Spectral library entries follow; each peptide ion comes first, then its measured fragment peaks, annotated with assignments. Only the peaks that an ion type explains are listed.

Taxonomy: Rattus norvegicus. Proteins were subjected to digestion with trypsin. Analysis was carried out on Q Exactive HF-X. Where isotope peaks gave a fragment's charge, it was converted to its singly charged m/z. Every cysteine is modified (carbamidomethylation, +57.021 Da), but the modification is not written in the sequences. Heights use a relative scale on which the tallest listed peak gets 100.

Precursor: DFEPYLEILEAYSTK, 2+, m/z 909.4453
102.055 6 immonium E
120.082 14 immonium F
129.103 7 y1-H2O
136.076 24 immonium Y
147.113 8 y1
233.128 41 internal PY-CO
235.108 100 a2
243.135 8 internal LE
248.158 4 y2
261.123 34 internal PY
263.103 32 b2
335.194 16 y3
356.220 5 internal LEI
374.209 10 internal PYL
392.149 5 b3
498.260 17 y4
503.252 20 internal EPYL
569.291 15 y5
616.336 9 internal PYLEI
811.425 23 y7
924.510 23 y8
1053.542 33 y9
Assignment confidence: 99%